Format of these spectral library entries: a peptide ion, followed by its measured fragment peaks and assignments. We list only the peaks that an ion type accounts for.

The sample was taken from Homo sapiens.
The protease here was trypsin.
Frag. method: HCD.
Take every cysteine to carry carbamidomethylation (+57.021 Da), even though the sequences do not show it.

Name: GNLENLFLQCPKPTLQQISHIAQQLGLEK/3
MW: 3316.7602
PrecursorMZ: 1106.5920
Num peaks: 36
110.0716 276 imm(H)
129.1023 350 y1-H2O
130.0864 194 y1-NH3
147.1129 301 y1
172.0714 666 b2
226.1549 246 internal-PK
228.1338 205 internal-NL
243.1351 208 internal-LE
276.1552 230 y2
285.1554 470 b3
357.1773 245 internal-NLE
386.1884 238 internal-CPK
446.2615 445 y4
511.2122 366 b5-NH3
528.2416 240 b5
559.3436 306 y5
624.2984 521 b6-NH3
641.3231 471 b6
771.3691 409 b7-NH3
788.3931 328 b7
884.4552 202 b8-NH3
886.4966 796 y8
952.5369 381 y17^2+
999.5801 504 y9
1065.1101 843 y19^2+
1100.9321 385 precursor-NH3^3+
1136.6331 568 y10
1145.1212 662 y20^2+
1189.5573 194 b10
1200.6417 619 y21-NH3^2+
1209.1589 443 y21^2+
1223.6699 681 y11
1265.7080 884 y22^2+
1336.7419 210 y12
1339.2343 999 y23^2+
1452.7826 240 y25^2+
Reliability: 99%